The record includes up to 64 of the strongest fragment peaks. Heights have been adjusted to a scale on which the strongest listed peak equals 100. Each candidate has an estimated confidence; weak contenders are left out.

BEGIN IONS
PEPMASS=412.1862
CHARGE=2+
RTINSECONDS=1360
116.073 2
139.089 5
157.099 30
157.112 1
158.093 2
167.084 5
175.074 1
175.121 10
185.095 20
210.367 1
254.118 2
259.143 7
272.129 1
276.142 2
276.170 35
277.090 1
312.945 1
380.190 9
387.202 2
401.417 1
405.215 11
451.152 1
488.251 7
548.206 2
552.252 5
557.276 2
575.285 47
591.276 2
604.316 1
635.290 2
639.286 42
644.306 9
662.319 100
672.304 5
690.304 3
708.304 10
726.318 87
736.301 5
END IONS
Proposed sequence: PSSM[Oxidation]ETR
Est. probability: 99%
Modifications: oxidation on M4 | Elemental formula: C31H54N10O14S | Error: +4.5 ppm | Cleavages seen: 6 of 6 | Precursor neutral mass: 822.358 Da | Order not shown by the fragments: none
Labelled peaks: 157.099 [a2], 157.112 [y1-H2O], 158.093 [y1-NH3], 167.084 [b2-H2O], 175.074 [int SS], 175.121 [y1], 185.095 [b2], 254.118 [b3-H2O], 259.143 [y2-NH3], 272.129 [b3], 276.170 [y2], 277.090 [int M[Oxidation]E], 380.190 [precursor-CH4SO++], 387.202 [y3-H2O], 405.215 [y3], 451.152 [int SSM[Oxidation]E], 488.251 [y4-CH4SO], 548.206 [b5], 552.252 [y4], 575.285 [y5-CH4SO], 639.286 [y5], 662.319 [y6-CH4SO], 708.304 [y6-H2O], 726.318 [y6]

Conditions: Sampled organism(s): Homo sapiens. Fragmented by HCD.